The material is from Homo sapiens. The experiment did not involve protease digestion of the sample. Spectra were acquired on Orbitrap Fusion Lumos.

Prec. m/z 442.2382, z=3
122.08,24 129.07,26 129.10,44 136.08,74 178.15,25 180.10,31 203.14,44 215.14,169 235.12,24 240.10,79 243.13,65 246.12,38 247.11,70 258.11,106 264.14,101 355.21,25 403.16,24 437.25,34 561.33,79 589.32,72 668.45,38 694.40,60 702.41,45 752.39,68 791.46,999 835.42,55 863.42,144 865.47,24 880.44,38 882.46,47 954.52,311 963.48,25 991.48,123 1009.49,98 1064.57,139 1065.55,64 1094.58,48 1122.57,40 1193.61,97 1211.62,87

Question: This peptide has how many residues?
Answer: Its length is 11 residues.

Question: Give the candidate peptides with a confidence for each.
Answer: LEQYPTRPHIA
Match confidence: firm
Not ruled out: -

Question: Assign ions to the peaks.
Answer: 791.46 y7 | 954.52 y8 | 215.14 a2 | 1064.57 y9-H2O | 258.11 int EQ | 1193.61 y10-H2O | 1211.62 y10 | 240.10 int EQ-H2O | 136.08 imm(Y) | 589.32 int PTRPH | 243.13 b2 | 1065.55 y9-NH3 | 694.40 y6 | 1094.58 a9 | 702.41 int PTRPHI | 203.14 y2 | 1122.57 b9 | 437.25 y4 | 355.21 int PTR | 235.12 int PH

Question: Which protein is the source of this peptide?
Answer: rRNA N(6)-adenosine-methyltransferase METTL5 (METTL5, Q9NRN9), residues 26 to 36.